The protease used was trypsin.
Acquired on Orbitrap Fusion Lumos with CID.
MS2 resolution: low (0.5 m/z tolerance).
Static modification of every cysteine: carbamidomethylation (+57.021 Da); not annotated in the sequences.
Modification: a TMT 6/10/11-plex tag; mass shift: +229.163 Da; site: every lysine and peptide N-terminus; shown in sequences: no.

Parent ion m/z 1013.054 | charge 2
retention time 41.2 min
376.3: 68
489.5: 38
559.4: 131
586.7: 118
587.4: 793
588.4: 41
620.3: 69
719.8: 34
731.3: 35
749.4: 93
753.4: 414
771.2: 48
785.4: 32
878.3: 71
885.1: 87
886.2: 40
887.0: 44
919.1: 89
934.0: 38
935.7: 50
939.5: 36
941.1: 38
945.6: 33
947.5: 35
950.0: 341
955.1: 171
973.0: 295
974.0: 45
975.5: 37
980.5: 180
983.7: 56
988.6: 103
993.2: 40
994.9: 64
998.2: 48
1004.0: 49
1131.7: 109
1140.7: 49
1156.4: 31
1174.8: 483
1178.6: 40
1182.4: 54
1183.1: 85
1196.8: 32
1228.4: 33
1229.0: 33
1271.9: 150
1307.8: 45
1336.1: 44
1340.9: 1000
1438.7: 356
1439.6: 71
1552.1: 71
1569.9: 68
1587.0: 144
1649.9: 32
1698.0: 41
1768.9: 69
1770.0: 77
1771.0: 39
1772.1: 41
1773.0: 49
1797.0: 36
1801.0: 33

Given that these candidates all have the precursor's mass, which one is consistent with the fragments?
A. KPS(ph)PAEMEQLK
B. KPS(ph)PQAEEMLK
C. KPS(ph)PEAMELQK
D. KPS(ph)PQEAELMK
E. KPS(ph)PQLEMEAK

B, peptide KPS(ph)PQAEEMLK.

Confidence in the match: 99%
Ions assigned: y1 +K (376.3), y3 +ML (620.3), y4 +E (749.4), y8 (1174.8), y10 +PS(ph) (1438.7), b1 +K (587.4), b10 (1649.9), y4-H2O (731.3), y10-H3PO4 (1340.9), b3-H3PO4 (753.4), b7-H3PO4 (1178.6), b8-H3PO4 (1307.8), a1 (559.4), precursor-H2O²⁺ (1004.0), b1 iso1 (588.4), y10 iso1 (1439.6)